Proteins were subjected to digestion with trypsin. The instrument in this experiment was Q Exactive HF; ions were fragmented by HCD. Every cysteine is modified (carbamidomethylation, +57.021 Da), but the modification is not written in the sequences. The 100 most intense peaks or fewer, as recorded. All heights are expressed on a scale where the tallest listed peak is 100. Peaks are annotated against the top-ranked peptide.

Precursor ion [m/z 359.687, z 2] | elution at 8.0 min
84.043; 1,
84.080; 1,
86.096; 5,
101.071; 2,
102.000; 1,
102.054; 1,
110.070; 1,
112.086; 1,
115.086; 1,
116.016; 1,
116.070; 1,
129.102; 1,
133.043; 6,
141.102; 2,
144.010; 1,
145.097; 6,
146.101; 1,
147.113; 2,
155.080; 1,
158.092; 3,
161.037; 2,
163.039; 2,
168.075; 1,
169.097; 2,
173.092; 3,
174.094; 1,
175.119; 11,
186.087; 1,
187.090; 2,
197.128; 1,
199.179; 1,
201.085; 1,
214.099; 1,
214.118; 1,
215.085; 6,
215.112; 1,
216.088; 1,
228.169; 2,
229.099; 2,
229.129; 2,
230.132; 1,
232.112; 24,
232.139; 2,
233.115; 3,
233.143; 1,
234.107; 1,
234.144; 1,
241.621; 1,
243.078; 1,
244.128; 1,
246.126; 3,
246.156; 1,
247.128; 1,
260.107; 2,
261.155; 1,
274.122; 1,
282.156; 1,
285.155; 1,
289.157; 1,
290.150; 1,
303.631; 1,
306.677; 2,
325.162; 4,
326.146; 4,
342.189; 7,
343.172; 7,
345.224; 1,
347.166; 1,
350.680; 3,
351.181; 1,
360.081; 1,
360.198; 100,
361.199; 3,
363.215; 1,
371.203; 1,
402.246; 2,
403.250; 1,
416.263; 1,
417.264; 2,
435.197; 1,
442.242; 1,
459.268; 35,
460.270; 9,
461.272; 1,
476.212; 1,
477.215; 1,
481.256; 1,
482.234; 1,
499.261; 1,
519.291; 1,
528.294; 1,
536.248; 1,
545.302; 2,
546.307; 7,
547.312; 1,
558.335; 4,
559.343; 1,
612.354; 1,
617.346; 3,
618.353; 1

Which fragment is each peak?
175.119	y1+ +R
246.156	y2+ +A
345.224	y3+ +V
402.246	y4+ +G
459.268	y5+ +G
558.335	y6+ +V
260.107	b2+ +CV
158.092	y1-NH3+
229.129	y2-NH3+
442.242	y5-NH3+
133.043	a1+
232.112	a2+
350.680	parent-H2O++
214.118	int(VGG)
285.155	int(GGVA)
112.086	R-NH3 immonium
230.132	y2-NH3+ isotope
233.115	a2+ isotope
351.181	parent-H2O++ isotope
403.250	y4+ isotope
460.270	y5+ isotope
461.272	y5+ 2nd isotope
559.343	y6+ isotope

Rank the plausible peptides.
- CVGGVAR [0.99]

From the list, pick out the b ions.
b2.

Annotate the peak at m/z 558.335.
The peak at m/z 558.335 comes from y6+, that is, the last 6 residues (VGGVAR), charge 1+.